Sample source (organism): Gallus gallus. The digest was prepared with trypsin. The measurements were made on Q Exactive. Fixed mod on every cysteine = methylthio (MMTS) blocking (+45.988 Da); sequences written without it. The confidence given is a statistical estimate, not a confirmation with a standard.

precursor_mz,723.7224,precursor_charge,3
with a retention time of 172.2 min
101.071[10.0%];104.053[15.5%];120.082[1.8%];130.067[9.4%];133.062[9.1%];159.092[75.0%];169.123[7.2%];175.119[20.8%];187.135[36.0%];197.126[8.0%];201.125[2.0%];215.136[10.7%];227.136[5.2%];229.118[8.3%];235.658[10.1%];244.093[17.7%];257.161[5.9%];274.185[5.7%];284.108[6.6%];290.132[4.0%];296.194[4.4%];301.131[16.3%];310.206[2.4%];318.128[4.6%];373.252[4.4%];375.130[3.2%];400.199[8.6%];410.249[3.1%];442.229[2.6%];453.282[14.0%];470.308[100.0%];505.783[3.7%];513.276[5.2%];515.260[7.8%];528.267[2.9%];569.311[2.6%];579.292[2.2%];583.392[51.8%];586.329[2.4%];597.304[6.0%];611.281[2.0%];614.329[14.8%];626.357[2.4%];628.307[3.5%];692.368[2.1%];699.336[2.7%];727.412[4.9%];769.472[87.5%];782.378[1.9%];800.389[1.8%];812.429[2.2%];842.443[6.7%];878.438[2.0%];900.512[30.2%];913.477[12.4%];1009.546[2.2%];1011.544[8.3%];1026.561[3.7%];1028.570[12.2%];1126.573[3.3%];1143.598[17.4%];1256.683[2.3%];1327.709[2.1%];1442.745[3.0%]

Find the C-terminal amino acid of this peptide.
The residue is arginine (R).

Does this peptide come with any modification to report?
No, nothing to report.

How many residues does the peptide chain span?
Its length is 18 residues.

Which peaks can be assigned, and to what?
- 175.119: y1 +R
- 274.185: y2 +V
- 373.252: y3 +V
- 470.308: y4 +P
- 235.658: y4++
- 583.392: y5 +L
- 769.472: y6 +W
- 900.512: y7 +M
- 1028.570: y8 +Q
- 1143.598: y9 +D
- 1256.683: y10 +I
- 1327.709: y11 +A
- 1442.745: y12 +D
- 215.136: b2 +TL
- 515.260: b4 +WN
- 614.329: b5 +V
- 727.412: b6 +L
- 842.443: b7 +D
- 913.477: b8 +A
- 1026.561: b9 +I
- 257.161: y2-NH3
- 453.282: y4-NH3
- 1011.544: y8-NH3
- 1126.573: y9-NH3
- 197.126: b2-H2O
- 597.304: b5-NH3
- 201.125: int(LD-CO)
- 229.118: int(LD)
- 244.093: int(DQ)
- 290.132: int(MW-CO)
- 296.194: int(PVV)
- 301.131: int(WN)
- 318.128: int(MW)
- 375.130: int(DQM)
- 400.199: int(WNV)
- 442.229: int(NVLD)
- 528.267: int(MWLP)
- 101.071: Imm-Q
- 104.053: Imm-M
- 159.092: Imm-W

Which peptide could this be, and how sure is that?
* TLWNVLDAIDQMWLPVVR	0.99

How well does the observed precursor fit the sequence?
The error is +0.1 ppm, given a calculated m/z of 723.7224.

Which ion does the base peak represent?
It is y4 at m/z 470.308: the last 4 residues (PVVR), charge 1+.